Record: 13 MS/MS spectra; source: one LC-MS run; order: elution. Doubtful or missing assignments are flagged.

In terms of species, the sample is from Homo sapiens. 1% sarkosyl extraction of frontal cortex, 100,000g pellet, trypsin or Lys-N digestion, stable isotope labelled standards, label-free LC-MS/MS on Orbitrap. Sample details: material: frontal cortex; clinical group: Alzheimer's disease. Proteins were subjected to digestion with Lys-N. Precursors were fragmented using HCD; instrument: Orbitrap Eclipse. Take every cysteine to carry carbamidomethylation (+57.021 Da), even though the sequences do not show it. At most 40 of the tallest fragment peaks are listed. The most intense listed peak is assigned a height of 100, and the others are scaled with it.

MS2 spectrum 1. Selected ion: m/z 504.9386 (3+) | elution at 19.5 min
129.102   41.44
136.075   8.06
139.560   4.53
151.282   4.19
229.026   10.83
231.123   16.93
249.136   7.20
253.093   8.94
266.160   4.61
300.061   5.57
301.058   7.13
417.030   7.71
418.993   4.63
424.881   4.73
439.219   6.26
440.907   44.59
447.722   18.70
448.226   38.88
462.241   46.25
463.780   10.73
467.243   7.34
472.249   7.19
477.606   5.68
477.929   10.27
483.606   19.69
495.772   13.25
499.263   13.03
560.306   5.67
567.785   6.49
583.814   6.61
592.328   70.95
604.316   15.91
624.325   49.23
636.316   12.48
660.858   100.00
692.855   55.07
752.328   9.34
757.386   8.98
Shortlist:
  KHQEIRAM[Oxidation]RSQL - 90%
Molecular formula: C62H109N23O19S
Order not fixed by the main ion series: I5-R9, S10-L12
Labelled peaks: 249.136 is b2-NH3+; 266.160 is b2+; 462.241 is y11+++; 463.780 is y8-CH4SO++; 483.606 is parent-CH4SO+++; 495.772 is y8++; 499.263 is parent-NH3+++; 560.306 is y9++; 583.814 is b9++; 592.328 is y10-CH4SO++; 624.325 is y10++; 660.858 is y11-CH4SO++; 692.855 is y11++

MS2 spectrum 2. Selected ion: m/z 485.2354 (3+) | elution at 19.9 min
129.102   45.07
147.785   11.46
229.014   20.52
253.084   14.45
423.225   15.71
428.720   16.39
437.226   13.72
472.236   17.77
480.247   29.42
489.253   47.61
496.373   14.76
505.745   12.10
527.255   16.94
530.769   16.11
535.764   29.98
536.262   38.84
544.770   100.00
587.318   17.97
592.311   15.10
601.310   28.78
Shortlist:
  KSRSPSTESQLM[Oxidation]S - 85%
  something else - 15%
Molecular formula: C57H100N18O24S
Order not fixed by the main ion series: K1-E8, S9-Q10, M12-S13
Labelled peaks: 253.084 is y2+; 428.720 is b8-NH3++; 437.226 is b8++; 472.236 is b9-NH3++; 535.764 is b10-H2O++; 536.262 is b10-NH3++; 544.770 is b10++; 592.311 is b11-H2O++; 601.310 is b11++

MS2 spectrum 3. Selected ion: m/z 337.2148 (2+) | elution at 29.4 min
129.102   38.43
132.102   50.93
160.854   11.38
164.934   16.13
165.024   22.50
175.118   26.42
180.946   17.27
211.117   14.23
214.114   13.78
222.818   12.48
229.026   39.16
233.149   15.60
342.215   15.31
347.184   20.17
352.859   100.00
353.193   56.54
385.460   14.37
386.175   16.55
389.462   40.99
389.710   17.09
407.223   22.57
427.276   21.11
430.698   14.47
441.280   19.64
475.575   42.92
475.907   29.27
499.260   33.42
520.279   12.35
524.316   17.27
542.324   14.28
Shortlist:
  KAAAVTL - 60%
  something else - 40%
Labelled peaks: 132.102 is y1+; 233.149 is y2+; 342.215 is b4+; 441.280 is b5+; 524.316 is b6-H2O+; 542.324 is b6+

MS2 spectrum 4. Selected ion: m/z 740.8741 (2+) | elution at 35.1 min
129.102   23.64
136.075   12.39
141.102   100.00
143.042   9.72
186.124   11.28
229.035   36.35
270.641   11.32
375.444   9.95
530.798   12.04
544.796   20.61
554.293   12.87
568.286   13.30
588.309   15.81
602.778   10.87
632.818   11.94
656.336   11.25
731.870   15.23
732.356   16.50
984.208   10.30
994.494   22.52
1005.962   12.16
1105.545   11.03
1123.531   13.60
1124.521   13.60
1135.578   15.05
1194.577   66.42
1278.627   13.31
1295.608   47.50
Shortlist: no confident match

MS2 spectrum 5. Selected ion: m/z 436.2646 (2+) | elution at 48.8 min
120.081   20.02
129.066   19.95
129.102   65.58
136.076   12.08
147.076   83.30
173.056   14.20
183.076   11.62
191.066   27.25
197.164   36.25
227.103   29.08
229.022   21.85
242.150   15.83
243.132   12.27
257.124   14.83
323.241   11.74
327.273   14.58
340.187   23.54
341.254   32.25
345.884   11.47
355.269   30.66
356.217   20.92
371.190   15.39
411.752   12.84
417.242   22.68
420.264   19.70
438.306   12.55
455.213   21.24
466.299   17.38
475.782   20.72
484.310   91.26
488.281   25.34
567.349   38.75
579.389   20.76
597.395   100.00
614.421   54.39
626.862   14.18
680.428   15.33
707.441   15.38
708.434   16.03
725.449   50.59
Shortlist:
  KLIELQAG - 90%
Molecular formula: C39H70N10O12
Order not fixed by the main ion series: K1-I3, A7-G8
Labelled peaks: 129.066 is y2-H2O+; 147.076 is y2+; 242.150 is int. LQ; 243.132 is int. IE; 257.124 is y3-H2O+; 327.273 is a3+; 355.269 is b3+; 356.217 is int. LIE; 371.190 is y4-NH3+; 466.299 is b4-H2O+; 484.310 is b4+; 579.389 is b5-H2O+; 597.395 is b5+; 707.441 is b6-H2O+; 725.449 is b6+

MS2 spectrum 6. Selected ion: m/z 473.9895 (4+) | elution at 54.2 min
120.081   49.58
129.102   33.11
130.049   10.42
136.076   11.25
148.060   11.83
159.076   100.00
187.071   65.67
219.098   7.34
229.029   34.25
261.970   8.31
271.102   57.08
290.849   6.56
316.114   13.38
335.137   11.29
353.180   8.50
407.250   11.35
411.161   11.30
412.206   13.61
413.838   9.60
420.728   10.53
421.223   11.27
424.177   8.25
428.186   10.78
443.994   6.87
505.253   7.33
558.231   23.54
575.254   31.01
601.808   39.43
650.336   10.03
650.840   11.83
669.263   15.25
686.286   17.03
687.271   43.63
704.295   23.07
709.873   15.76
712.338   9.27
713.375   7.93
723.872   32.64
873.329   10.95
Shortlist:
  KRFHGRAFSDPFVEAE - 90%
Molecular formula: C86H125N25O24
Order not fixed by the main ion series: K1-D10, V13-E14
Labelled peaks: 120.081 is imm F; 130.049 is y1-H2O+; 148.060 is y1+; 219.098 is y2+; 601.808 is b10++; 650.336 is b11++; 650.840 is b11++ M+1; 723.872 is b12++

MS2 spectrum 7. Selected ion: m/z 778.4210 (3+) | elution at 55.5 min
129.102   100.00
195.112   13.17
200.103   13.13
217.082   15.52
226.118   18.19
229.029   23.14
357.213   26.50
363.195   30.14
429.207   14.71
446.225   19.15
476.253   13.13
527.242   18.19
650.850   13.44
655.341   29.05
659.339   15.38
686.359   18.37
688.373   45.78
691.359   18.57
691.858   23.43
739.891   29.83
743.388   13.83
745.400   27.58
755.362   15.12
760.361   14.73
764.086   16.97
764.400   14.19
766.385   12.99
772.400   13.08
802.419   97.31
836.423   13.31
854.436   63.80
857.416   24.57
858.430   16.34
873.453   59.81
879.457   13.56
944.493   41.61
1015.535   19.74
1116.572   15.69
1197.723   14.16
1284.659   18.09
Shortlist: unidentified

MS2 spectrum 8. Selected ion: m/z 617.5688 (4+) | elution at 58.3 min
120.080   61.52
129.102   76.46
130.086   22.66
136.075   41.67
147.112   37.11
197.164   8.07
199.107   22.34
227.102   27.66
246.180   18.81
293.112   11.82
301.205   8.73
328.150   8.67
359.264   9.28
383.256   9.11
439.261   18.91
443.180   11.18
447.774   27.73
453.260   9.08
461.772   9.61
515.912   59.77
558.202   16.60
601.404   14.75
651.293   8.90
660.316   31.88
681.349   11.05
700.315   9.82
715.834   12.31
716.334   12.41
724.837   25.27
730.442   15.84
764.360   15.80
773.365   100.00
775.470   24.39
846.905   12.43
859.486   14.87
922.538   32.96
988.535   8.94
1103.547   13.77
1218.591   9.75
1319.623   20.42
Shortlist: not identified

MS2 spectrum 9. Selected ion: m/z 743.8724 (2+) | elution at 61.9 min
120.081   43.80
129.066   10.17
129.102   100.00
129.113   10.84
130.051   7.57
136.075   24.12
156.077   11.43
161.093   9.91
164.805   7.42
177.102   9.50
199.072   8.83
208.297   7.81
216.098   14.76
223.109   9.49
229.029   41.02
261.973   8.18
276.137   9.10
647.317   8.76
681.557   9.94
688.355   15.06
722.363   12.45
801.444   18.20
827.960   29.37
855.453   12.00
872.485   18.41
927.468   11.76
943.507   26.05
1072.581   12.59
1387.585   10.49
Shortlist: unassigned

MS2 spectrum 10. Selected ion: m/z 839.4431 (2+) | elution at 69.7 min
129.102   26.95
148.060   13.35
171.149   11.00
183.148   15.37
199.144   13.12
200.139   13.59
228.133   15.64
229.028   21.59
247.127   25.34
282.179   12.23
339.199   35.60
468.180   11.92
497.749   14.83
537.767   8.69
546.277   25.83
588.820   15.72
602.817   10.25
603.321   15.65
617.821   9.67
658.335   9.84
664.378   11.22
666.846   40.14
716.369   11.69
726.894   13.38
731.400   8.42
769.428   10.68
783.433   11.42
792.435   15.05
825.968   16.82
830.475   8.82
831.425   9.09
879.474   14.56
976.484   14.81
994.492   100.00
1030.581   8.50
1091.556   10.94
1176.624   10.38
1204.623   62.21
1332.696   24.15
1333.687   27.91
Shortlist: unidentified

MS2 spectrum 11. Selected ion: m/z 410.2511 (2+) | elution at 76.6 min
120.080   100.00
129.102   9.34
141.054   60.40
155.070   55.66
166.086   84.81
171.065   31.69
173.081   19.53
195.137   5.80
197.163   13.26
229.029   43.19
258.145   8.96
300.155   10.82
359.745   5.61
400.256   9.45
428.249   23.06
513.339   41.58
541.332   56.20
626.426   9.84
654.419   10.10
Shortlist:
  KEGIILF - 75%
  something else - 25%
Labelled peaks: 120.080 is imm F; 166.086 is y1+; 258.145 is b2+; 300.155 is int. EGI; 400.256 is a4+; 428.249 is b4+; 513.339 is a5+; 541.332 is b5+; 626.426 is a6+; 654.419 is b6+

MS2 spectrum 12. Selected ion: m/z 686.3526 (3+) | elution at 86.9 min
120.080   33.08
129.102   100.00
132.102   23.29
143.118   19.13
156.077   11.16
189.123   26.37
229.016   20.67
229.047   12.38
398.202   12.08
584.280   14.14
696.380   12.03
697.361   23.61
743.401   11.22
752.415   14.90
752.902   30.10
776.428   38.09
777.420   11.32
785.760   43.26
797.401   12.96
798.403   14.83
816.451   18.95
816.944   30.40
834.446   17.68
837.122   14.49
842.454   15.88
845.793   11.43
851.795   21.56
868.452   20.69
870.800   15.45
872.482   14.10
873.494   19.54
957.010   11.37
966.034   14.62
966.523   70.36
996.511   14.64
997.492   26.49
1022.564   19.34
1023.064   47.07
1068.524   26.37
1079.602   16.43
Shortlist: no confident match

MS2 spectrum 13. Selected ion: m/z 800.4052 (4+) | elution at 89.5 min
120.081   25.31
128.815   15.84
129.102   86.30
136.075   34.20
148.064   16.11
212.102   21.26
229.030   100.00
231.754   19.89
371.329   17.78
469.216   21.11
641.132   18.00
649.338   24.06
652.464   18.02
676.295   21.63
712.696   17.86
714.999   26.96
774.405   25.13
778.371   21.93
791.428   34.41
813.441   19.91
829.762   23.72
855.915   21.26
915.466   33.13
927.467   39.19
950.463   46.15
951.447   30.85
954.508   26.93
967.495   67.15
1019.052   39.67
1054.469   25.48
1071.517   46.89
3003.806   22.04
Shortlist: none found